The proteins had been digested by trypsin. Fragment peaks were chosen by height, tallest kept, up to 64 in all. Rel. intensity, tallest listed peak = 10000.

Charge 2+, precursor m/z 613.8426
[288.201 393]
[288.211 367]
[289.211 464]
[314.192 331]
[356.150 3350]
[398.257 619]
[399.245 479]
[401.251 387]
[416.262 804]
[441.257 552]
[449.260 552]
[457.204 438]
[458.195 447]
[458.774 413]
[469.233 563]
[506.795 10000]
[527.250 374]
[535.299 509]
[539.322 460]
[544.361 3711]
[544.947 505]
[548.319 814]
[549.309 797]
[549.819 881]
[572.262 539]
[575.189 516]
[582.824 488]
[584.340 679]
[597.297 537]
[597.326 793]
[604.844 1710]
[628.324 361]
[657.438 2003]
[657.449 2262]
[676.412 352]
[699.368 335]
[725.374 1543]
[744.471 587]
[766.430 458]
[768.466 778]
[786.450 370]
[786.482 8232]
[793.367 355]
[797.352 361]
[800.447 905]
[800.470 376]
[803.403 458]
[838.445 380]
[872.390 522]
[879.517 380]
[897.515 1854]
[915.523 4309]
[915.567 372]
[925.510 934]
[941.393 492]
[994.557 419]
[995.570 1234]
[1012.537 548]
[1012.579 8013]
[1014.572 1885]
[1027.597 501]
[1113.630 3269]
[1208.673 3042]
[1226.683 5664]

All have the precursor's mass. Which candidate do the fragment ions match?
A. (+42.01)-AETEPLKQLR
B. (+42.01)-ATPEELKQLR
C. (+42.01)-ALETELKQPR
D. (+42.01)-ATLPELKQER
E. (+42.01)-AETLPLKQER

B, i.e. (+42.01)-ATPEELKQLR. The b and y ions that match come to 5 for A, 9 for B, 2 for C, 3 for D and 1 for E.

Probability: 99%
Matched peaks: 288.201: y2; 416.262: y3; 449.260: y7-18^2; 469.233: PEEL internal; 506.795: y8^2; 544.361: y4; 548.319: y9-18^2; 597.326: PEELK internal; 604.844: precursor-18^2; 657.438: y5; 768.466: y6-18; 786.482: y6; 897.515: y7-18; 915.523: y7; 994.557: y8-18; 995.570: y8-17; 1012.579: y8; 1113.630: y9